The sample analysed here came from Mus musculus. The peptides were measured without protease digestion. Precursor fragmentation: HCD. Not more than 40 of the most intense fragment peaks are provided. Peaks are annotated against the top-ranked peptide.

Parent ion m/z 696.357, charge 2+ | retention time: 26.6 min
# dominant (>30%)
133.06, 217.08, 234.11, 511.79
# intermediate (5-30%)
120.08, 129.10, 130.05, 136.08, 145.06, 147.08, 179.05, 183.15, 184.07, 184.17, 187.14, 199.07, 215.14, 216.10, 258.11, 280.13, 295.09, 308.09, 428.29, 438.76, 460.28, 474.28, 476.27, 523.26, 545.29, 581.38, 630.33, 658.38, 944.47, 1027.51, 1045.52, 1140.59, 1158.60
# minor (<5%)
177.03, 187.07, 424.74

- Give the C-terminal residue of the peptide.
  Asparagine (N)

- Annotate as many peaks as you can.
  y1 133.06
y2 234.11
b5 545.29
b6 658.38
b9 944.47
b10 1045.52
b10²⁺ 523.26
b11 1158.60
b12²⁺ 630.33
y2-H2O 216.10
y2-NH3 217.08
b10-H2O 1027.51
b11-H2O 1140.59
int. TI-CO 187.14
int. TI 215.14

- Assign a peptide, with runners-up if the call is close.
  KSVTELNGDTITN (high, 99%)

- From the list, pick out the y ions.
  y1 and y2.